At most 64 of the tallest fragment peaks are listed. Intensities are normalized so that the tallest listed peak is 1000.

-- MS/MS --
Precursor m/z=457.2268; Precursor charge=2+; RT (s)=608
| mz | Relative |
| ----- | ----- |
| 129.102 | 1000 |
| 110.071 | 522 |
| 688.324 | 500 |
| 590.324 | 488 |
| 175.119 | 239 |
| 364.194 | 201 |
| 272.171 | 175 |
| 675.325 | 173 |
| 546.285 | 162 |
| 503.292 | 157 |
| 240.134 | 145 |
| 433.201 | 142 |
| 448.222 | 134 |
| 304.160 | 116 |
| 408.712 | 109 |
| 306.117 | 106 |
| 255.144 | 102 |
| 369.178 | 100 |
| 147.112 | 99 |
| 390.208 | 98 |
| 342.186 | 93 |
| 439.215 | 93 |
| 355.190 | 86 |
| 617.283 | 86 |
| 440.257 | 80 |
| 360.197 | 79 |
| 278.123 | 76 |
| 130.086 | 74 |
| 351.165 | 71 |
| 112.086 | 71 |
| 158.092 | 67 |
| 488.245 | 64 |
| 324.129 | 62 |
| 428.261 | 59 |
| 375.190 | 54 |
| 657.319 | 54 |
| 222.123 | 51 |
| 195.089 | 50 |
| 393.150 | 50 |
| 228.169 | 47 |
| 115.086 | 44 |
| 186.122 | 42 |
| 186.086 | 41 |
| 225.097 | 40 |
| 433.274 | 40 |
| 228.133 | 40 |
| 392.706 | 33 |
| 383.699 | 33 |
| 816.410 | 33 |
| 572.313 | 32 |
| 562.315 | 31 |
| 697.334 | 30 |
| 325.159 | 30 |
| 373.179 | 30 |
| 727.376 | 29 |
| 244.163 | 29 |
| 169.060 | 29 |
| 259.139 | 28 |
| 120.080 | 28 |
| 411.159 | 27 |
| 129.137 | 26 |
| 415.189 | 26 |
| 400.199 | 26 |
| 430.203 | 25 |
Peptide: EGHSINTR
ID confidence: 99%
Mods: none | Explained intensity: 37% | Backbone bonds with an ion: 6 of 7 | Organism: Homo sapiens | Neutral mass: 912.439 Da | Residues whose order the peaks leave open: N6-T7
Peak assignments: {"immonium H": 110.071, "immonium R-NH3": 112.086, "y1-NH3": 158.092, "b2-H2O": 169.060, "y1": 175.119, "y2-NH3": 259.139, "b3-H2O": 306.117, "b3": 324.129, "y6-H2O^2": 355.190, "y6^2": 364.194, "y3-NH3": 373.179, "y7-H2O^2": 383.699, "y3": 390.208, "y7^2": 392.706, "b4-H2O": 393.150, "b4": 411.159, "precursor-H2O^2": 448.222, "y4": 503.292, "y5-H2O": 572.313, "y5": 590.324, "y6": 727.376}

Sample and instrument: The sample was obtained from Homo sapiens. Sample details: strain: A549; material: cell lysate immunoprecipitate; genotype: FGFR3 overexpression; extract: anti-FLAG immunoprecipitation. For digestion, trypsin was used. Mass spectrometer: Orbitrap Exploris 480. Fragmentation method: HCD.